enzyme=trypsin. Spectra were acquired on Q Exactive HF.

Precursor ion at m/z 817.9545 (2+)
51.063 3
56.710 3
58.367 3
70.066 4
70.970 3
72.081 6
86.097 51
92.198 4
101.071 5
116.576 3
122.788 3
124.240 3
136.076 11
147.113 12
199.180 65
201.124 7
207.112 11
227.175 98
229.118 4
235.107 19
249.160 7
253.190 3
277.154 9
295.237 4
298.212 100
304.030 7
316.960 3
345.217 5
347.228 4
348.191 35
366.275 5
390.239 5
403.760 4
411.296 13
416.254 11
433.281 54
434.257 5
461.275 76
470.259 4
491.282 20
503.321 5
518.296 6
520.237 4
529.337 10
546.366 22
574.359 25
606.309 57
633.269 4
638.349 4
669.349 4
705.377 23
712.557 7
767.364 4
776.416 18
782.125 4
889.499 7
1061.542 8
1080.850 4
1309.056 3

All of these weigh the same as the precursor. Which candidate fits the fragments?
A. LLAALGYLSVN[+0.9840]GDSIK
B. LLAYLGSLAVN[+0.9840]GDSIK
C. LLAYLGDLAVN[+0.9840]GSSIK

C

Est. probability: 99%
Ion assignments: {"imm(V)": 72.081, "imm(L/I)": 86.097, "imm(Y)": 136.076, "y1": 147.113, "a2": 199.180, "internal SI": 201.124, "internal AY-CO": 207.112, "b2": 227.175, "internal DL": 229.118, "internal AY": 235.107, "internal YL-CO": 249.160, "internal YL": 277.154, "b3": 298.212, "y3": 347.228, "internal LAY": 348.191, "y4-H2O": 416.254, "a4": 433.281, "y4": 434.257, "b4": 461.275, "y5": 491.282, "a5": 546.366, "b5": 574.359, "y6": 606.309, "y13²⁺": 669.349, "y7": 705.377, "y8": 776.416, "y9": 889.499, "y11": 1061.542}